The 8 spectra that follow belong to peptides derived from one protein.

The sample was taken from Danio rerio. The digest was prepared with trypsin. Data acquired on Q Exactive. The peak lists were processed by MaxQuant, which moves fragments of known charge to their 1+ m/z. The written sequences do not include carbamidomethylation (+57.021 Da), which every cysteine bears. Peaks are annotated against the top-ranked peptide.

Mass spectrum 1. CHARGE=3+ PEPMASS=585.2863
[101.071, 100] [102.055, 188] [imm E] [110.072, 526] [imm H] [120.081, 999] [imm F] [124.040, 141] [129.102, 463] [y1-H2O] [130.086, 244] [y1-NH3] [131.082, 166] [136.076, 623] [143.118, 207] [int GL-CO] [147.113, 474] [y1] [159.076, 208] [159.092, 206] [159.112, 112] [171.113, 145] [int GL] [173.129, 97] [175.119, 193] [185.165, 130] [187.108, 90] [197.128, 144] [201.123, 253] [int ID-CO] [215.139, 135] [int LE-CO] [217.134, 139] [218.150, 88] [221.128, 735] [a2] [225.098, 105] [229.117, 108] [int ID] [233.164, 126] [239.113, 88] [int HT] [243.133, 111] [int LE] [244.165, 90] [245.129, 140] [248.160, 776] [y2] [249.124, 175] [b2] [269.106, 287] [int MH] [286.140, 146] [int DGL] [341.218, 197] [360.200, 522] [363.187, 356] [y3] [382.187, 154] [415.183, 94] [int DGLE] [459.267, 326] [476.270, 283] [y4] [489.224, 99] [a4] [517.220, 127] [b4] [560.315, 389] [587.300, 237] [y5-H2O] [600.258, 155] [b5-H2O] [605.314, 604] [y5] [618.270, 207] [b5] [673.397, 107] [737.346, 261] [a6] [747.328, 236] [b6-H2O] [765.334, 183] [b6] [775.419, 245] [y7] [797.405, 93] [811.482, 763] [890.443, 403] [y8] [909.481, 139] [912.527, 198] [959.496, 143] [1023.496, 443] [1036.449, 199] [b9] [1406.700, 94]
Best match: TFMHTFVDGLEIDTK
Confidence: near certain, 99%

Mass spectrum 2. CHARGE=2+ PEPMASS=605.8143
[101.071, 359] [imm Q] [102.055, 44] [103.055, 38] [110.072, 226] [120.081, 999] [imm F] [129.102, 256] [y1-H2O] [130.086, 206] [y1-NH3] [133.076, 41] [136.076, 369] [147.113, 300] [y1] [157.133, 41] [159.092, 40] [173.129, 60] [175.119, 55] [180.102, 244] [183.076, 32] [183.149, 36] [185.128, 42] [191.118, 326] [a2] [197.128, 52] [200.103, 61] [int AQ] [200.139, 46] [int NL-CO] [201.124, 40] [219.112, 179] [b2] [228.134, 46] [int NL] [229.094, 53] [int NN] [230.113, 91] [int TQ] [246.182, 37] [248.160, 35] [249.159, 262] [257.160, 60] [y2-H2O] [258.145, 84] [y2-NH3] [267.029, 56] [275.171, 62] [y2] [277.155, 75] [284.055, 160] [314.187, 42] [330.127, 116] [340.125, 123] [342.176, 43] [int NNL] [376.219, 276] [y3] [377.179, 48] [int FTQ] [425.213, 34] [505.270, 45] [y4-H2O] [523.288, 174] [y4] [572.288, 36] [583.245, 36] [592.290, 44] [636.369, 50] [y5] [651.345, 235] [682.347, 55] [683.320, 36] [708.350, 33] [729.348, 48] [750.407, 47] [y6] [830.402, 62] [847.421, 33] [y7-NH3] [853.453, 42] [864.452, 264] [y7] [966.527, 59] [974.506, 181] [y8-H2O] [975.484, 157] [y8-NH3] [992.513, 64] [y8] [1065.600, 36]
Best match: FAQNNLFTQK
Confidence: near certain, 99%

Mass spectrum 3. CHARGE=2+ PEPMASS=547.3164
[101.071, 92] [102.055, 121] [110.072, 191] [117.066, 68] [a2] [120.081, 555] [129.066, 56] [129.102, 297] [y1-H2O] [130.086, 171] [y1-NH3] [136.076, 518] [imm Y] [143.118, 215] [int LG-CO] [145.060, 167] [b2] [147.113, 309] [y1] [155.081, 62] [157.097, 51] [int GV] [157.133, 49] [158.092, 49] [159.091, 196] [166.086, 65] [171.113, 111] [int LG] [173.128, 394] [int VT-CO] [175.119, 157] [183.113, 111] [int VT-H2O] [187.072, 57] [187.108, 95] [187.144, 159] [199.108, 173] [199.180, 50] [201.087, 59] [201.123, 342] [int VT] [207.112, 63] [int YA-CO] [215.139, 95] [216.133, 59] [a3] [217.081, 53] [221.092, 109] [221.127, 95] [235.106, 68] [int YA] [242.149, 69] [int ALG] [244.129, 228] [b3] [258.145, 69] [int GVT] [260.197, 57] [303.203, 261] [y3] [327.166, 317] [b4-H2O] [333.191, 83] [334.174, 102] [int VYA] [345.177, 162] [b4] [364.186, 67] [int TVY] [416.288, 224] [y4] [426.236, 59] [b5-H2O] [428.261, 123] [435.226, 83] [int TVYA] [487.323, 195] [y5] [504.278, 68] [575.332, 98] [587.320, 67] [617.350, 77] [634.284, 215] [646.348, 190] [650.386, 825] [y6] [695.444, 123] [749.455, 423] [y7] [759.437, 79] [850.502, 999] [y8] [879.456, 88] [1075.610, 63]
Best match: SGVTVYALGVK
Confidence: near certain, 99%

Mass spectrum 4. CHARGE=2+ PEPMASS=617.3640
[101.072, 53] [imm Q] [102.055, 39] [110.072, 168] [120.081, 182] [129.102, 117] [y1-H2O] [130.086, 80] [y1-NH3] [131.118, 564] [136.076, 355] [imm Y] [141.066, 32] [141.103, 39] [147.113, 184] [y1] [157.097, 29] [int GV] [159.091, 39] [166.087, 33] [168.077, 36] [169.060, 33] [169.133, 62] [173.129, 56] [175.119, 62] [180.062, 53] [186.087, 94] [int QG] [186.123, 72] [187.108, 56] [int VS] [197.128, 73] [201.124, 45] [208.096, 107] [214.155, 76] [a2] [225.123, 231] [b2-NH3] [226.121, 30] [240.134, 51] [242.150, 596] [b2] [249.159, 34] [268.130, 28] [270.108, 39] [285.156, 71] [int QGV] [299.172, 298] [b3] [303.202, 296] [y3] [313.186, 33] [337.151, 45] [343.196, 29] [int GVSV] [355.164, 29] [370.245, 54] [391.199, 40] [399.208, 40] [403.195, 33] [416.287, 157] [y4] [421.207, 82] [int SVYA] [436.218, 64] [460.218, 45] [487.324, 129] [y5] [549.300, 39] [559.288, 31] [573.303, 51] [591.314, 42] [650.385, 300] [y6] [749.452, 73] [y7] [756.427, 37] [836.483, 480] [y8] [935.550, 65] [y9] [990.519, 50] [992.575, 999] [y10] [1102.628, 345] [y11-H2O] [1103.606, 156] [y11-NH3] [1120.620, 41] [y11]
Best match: IQGVSVYAIGVK
Confidence: near certain, 99%

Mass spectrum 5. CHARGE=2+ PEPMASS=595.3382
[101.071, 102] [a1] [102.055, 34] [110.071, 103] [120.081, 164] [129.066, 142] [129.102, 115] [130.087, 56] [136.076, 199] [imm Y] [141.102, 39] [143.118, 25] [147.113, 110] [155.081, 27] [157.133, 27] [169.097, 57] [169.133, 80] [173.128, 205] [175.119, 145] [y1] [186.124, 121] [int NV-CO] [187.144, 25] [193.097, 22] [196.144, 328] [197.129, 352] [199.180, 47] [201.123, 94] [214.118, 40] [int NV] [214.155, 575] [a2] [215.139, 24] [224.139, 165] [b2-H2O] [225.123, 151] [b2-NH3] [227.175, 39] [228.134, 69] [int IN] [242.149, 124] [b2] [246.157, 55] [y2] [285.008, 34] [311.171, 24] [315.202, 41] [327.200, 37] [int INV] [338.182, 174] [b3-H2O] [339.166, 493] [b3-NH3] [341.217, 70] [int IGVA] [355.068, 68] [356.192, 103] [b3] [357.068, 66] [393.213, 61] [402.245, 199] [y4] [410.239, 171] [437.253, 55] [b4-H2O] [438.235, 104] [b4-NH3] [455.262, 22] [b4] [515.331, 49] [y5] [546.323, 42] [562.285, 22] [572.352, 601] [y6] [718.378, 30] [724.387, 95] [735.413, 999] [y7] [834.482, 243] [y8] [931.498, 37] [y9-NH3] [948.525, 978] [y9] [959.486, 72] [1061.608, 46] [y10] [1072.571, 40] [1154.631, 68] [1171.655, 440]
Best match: QINVYGIGVAR
Confidence: near certain, 99%

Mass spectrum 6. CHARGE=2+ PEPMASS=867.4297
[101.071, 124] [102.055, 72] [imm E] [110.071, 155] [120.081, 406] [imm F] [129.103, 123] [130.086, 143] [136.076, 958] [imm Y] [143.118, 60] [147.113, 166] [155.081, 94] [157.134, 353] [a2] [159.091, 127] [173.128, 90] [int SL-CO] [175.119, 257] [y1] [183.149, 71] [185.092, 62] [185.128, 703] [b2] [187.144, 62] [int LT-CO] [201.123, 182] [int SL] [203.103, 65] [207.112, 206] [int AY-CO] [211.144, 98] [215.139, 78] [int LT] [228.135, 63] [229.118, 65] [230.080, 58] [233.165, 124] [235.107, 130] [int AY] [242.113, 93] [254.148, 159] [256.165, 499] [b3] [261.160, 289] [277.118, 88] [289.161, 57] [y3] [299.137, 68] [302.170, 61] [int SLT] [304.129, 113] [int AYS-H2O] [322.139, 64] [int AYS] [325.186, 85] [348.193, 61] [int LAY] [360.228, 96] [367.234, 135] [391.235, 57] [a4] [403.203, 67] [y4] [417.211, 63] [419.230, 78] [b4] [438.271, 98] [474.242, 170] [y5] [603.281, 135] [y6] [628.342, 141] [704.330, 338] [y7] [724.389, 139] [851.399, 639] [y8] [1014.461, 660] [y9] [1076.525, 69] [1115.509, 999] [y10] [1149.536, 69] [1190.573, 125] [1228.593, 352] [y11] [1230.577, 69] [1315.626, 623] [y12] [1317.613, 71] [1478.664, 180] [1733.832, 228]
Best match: ALAYSLTYFTEANGGR
Confidence: near certain, 99%

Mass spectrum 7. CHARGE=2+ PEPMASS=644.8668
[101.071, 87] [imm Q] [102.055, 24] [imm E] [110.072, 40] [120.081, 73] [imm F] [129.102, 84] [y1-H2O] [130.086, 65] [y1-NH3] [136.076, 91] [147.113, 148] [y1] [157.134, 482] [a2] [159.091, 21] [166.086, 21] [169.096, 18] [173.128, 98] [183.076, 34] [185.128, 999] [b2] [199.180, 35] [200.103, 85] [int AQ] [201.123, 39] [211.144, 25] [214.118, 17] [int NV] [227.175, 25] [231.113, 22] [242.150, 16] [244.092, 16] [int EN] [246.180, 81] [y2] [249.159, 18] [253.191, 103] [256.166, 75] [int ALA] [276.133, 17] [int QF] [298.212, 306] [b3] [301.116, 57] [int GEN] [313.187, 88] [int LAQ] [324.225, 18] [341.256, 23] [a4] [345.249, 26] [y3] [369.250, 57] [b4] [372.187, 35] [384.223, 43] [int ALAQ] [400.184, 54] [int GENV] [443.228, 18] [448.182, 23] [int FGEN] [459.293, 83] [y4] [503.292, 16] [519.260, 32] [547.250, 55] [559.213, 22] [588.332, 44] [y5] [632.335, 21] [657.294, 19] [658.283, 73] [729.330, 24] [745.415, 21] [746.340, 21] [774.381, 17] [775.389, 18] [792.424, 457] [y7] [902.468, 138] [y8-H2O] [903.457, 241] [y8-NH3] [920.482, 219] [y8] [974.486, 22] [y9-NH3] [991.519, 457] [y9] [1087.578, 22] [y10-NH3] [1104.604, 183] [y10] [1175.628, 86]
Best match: IALAQFGENVVK
Confidence: near certain, 99%

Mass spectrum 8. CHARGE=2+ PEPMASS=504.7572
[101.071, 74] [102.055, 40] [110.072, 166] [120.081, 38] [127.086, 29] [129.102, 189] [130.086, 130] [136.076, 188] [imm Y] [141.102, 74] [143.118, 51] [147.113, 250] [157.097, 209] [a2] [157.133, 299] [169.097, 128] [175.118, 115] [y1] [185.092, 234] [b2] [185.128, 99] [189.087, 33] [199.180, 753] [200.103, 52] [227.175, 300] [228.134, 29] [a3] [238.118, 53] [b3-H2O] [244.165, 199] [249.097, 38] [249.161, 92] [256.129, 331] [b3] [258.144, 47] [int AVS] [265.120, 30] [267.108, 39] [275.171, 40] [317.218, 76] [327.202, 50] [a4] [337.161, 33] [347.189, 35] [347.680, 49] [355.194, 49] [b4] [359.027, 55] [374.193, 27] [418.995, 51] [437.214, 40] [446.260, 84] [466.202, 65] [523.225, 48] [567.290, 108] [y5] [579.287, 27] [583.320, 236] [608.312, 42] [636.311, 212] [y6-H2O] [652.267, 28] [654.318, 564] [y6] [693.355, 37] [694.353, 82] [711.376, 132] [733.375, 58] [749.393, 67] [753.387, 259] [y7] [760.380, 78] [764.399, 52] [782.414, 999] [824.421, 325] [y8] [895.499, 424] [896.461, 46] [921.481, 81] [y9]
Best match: SPAVSGYTAR
Confidence: near certain, 99%

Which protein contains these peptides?
Collagen alpha-6(VI) chain (col6a4a, A0AB32TBZ3).